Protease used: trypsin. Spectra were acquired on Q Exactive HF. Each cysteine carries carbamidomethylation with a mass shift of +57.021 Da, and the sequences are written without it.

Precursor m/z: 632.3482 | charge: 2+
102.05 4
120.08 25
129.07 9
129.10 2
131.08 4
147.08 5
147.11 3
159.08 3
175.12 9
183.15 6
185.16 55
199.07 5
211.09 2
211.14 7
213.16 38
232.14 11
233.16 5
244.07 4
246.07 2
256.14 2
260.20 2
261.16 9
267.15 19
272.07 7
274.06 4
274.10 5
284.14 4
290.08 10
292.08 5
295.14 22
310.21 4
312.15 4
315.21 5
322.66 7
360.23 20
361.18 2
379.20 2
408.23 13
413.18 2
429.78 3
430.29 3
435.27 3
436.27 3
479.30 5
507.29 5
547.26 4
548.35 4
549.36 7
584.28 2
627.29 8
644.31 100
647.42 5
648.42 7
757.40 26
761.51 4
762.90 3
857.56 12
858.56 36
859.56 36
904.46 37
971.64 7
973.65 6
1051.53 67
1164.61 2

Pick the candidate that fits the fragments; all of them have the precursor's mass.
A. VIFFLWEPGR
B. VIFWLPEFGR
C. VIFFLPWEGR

C; VIFFLPWEGR. b and y ions with a match: 12 for A, 8 for B and 14 for C.

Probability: 99%
Annotated peaks:
mz,ion
102.05,imm. E
120.08,imm. F
175.12,y1
183.15,int LP-CO
185.16,a2
211.14,int LP
213.16,b2
232.14,y2
233.16,int IF-CO
256.14,int PW-CO
261.16,int IF
267.15,int FF-CO
284.14,int PW
295.14,int FF
322.66,y5^2
360.23,b3
361.18,y3
379.20,y6^2
408.23,int IFF
413.18,int PWE
479.30,a4
507.29,b4
547.26,y4
627.29,y5-NH3
644.31,y5
757.40,y6
904.46,y7
1051.53,y8
1164.61,y9